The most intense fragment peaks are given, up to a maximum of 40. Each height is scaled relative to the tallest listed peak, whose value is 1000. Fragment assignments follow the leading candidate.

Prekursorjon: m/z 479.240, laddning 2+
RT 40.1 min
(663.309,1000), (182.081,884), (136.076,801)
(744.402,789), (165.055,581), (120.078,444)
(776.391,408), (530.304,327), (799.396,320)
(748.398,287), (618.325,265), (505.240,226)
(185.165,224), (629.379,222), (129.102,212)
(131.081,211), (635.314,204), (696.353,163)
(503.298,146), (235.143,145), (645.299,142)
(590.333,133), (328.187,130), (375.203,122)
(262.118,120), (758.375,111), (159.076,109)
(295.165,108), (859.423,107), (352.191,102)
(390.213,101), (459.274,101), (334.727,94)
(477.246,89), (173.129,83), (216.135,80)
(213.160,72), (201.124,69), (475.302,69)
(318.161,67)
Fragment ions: y1 +Y 182.081, y2 +L 295.165, y7 799.396, b2 +SA 159.076, b7 663.309, b8 +L 776.391, b7-H2O 645.299, b8-H2O 758.375, a2 131.081, a7 635.314, a8 748.398, GGF internal 262.118, GGFL internal 375.203, KGGF internal 390.213, immonium Y 136.076
Plausible peptides:
1. SADKGGFLY, 90%
PTMs: none
Explained intensity: 50%
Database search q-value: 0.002
Protein match: Tyrosine-protein kinase BAZ1B (BAZ1B, Q9UIG0)
Residues: 642-650
Observed mass: 956.465 Da

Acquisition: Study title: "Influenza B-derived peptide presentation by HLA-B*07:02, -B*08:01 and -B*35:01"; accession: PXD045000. Derived from Homo sapiens. Experimental condition: strain: C1R.B*35:01; material: B-lymphoblastoid cells; genotype: transfected with HLA-B*35:01; treatment: uninfected; extract: HLA class I peptides immunopurified with W6/32 antibody; fraction: pool 7. There was no protease digestion in this experiment. These spectra were measured on Q Exactive.